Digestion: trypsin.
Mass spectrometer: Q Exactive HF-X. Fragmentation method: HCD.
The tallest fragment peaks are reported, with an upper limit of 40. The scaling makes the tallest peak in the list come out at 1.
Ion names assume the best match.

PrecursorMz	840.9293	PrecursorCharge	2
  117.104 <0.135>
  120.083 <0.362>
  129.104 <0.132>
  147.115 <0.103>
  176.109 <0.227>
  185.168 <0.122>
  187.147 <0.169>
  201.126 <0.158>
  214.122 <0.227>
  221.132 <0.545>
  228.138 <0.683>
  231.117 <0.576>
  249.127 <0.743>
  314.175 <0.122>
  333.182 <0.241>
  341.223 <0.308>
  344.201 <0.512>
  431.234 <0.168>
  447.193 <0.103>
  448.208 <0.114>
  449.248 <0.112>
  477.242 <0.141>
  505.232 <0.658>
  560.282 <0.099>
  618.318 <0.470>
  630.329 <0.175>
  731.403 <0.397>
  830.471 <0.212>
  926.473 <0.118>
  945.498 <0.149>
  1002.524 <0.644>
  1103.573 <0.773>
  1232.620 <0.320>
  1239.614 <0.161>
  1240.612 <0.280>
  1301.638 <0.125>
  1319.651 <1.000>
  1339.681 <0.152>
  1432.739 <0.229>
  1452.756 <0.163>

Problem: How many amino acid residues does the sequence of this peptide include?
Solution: 16 residues long.

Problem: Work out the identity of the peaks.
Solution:
- y(1) +K, 147.115
- y(3) +GE, 333.182
- y(4) +D, 448.208
- y(5) +G, 505.232
- y(6) +L, 618.318
- y(7) +L, 731.403
- y(8) +V, 830.471
- y(9) +D, 945.498
- y(10) +G, 1002.524
- y(11) +T, 1103.573
- y(12) +E, 1232.620
- y(13) +S, 1319.651
- y(14) +I, 1432.739
- b(2) +FT, 249.127
- b(4) +IS, 449.248
- y(1)-H2O, 129.104
- y(13)-H2O, 1301.638
- b(2)-H2O, 231.117
- b(3)-H2O, 344.201
- b(4)-H2O, 431.234
- b(5)-H2O, 560.282
- a(2), 221.132
- internal-IS, 201.126
- F immonium, 120.083

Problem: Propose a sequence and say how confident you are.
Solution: FTISETGDVLLGDGEK
P(correct): 0.99
Alternatives: nothing close

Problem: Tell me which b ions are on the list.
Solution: b2 and b4.

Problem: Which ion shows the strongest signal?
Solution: Peak m/z 1319.651 -> y(13): the last 13 residues (SETGDVLLGDGEK), charge 1+.

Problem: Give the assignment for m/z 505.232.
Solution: For m/z 505.232, the assignment is y(5): the last 5 residues (GDGEK), charge 1+.

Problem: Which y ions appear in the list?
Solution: y1, y3, y4, y5, y6, y7, y8, y9, y10, y11, y12, y13 and y14.